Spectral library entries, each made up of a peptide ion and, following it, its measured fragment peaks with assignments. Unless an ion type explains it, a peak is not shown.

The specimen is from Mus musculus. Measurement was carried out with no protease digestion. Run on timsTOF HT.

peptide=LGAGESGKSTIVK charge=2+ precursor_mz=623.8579
246.182 38 y2
410.253 15 y8++
465.767 17 y9-H2O++
529.338 15 y5-H2O
567.311 100 y12++
614.847 12 p-H2O++
675.445 20 y6
700.365 9 b8
732.458 10 y7
819.493 11 y8
870.432 16 b10-H2O
983.517 6 b11-H2O
1005.552 25 y10
1100.610 17 b12
1133.614 31 y12
Reliability: confident, 99%

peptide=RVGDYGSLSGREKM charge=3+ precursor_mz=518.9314
368.182 10 b7++
402.207 10 y7-NH3++
428.228 78 b4
620.320 27 y5
648.315 41 b6
650.319 14 y12++
703.361 43 b13++
707.351 100 y6
735.347 81 b7
964.499 9 y9
Reliability: confident, 99%